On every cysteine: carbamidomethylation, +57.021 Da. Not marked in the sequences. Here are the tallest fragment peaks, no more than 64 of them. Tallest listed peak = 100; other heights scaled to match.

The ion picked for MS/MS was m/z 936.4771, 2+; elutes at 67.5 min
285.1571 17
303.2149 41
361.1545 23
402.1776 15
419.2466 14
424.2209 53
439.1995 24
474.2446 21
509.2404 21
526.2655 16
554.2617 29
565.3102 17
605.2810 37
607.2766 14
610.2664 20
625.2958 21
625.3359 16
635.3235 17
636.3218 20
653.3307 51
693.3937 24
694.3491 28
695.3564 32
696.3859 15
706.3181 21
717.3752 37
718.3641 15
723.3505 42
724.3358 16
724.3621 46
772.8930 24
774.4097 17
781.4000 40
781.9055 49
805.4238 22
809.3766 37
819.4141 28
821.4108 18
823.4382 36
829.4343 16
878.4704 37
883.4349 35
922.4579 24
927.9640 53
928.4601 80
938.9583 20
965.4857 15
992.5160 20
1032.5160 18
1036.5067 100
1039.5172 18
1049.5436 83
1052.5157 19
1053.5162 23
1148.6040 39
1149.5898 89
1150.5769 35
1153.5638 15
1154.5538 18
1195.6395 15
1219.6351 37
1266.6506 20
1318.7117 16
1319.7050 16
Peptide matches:
  FTSAFVAVGNGQGLVGYGK 0.90
PTMs: none | Formula: C86H130N22O25 | Precursor error: -9.7 ppm | Bond coverage: 8 of 18 | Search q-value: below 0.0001 | Precursor neutral mass: 1870.940 Da | Stretches of unproven order: F1-F5, G11-Q12, G13-V15, G16-K19
Fragment ions:
y4 424.22
y7 693.39
y9 878.47
y10 992.52
y11 1049.54
y12 1148.60
y13 1219.64
y14 1318.71
b5 554.26
b6 653.33
b7 724.36
b8 823.44
y11-NH3 1032.52
b6-H2O 635.32
b8-H2O 805.42
a5 526.27
a6 625.34
prec-NH3²⁺ 927.96
prec-NH3²⁺ M+1 928.46
y14 M+1 1319.71

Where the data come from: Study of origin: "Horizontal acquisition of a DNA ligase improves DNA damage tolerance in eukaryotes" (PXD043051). Sampled organism(s): Adineta vaga. Conditions of this sample: material: whole animal soluble protein extract. Protease used: trypsin. Instrument for these spectra: timsTOF Pro.